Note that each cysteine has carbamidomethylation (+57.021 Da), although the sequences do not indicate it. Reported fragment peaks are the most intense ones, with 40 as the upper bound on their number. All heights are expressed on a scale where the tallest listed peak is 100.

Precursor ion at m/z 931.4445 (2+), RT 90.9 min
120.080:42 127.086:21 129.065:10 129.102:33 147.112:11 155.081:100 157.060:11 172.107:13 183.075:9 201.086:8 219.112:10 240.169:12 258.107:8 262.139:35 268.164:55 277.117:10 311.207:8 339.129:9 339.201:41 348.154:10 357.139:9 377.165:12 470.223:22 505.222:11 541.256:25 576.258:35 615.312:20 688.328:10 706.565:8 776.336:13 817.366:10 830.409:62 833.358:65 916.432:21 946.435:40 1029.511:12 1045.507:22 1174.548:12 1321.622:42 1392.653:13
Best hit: SDPGLAFEVIGAEAQDDK
Probability correct: 99%
Molecular formula: C80H124N20O31
Mass error: +0.2 ppm
Matched intensity: 94%
Bond coverage: 14 of 17
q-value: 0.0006
Source protein: Secreted protein (Bm1_13345, A8P0A7)
Taxon: Brugia malayi
Observed mass: 1860.874 Da
Cleavage: one end was not made by the enzyme
Residues the ladder does not order: S1-D2, P3-G4, A12-E13
Annotation: 120.080 = imm F, 127.086 = int. PG-CO, 129.065 = int. GA, 129.102 = y(1)-H2O, 147.112 = y(1), 155.081 = int. PG, 183.075 = int. AE-H2O, 201.086 = int. AE, 219.112 = int. AF, 258.107 = int. GAE, 262.139 = y(2), 268.164 = int. PGL, 277.117 = int. FE, 339.129 = b(4)-H2O, 339.201 = int. PGLA, 348.154 = int. AFE, 357.139 = b(4), 377.165 = y(3), 470.223 = b(5), 505.222 = y(4), 541.256 = b(6), 576.258 = y(5), 615.312 = int. PGLAFE, 688.328 = b(7), 776.336 = y(7), 817.366 = b(8), 830.409 = y(16)++, 833.358 = y(8), 916.432 = b(9), 946.435 = y(9), 1029.511 = b(10), 1045.507 = y(10), 1174.548 = y(11), 1321.622 = y(12), 1392.653 = y(13)

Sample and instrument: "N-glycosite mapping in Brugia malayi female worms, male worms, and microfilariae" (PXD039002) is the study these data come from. organism=Brugia malayi. The sample: material: whole worms; time: adult female; treatment: PNGase F deglycosylation in 18O water; extract: total tryptic peptides (no enrichment). The protease here was trypsin. Fragmentation was carried out by HCD, with Q Exactive as the instrument.